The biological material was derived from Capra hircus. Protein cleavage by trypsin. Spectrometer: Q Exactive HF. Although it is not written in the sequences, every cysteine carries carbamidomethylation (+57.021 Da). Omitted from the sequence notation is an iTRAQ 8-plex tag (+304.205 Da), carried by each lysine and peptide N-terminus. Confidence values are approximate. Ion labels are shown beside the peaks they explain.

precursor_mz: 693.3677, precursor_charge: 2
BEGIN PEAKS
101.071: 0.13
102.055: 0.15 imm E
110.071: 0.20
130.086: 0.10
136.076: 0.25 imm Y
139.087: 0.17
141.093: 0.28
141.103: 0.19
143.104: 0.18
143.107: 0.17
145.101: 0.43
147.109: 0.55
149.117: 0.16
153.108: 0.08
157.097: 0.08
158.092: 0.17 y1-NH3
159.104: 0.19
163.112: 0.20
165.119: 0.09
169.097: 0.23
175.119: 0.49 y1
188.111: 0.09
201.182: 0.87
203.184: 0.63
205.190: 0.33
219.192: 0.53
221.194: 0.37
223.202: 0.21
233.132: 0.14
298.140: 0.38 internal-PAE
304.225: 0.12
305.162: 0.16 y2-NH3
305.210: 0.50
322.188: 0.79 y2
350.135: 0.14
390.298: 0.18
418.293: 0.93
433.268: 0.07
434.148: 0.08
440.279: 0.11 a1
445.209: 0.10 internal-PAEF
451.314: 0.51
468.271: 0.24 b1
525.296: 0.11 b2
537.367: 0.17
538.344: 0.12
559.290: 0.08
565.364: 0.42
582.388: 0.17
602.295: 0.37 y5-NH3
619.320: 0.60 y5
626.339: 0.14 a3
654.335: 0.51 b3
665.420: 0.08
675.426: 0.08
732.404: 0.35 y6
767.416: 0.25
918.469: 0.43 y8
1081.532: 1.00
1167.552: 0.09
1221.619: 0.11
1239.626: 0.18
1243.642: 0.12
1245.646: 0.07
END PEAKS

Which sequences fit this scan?
YGEIPAEFR [99%]

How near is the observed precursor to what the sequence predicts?
Theoretical m/z 693.3720; mass error -6.1 ppm.

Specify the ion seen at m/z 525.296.
m/z 525.296, ion b2, the first 2 residues (YG), charge 1+.

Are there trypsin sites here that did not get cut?
None present.